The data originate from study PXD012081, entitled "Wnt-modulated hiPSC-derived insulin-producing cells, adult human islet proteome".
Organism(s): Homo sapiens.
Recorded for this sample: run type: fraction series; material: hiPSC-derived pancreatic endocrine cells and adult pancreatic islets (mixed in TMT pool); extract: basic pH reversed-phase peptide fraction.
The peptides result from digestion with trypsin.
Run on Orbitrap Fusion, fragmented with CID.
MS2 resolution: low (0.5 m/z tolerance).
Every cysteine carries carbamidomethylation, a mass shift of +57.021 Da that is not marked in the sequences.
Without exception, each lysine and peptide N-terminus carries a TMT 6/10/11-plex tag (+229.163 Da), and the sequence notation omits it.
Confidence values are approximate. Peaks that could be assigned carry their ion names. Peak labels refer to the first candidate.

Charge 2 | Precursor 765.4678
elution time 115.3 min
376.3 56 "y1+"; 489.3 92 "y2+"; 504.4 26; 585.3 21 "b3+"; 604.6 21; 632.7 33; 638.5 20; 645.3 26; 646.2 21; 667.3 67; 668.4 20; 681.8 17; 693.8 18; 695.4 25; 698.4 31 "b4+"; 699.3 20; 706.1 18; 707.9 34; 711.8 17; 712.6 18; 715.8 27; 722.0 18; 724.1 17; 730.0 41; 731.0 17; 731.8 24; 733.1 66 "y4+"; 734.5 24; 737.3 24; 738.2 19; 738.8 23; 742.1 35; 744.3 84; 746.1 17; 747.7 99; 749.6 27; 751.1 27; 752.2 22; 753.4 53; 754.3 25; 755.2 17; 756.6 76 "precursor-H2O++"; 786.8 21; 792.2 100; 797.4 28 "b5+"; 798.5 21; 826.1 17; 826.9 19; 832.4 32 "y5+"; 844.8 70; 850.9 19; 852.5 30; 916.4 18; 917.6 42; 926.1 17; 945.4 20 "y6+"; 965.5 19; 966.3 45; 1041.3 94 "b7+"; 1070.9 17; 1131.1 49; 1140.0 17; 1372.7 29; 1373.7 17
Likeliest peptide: VQQLVEDIK (high, 99%)
Modified residues: only the fixed ones | Error: -1.3 ppm | Bond coverage: 5 of 8 | Source protein: Endothelin-converting enzyme-like 1 (ECEL1, O95672) | Precursor neutral mass: 1528.921 Da | Order not shown by the fragments: V1-Q3, E6-D7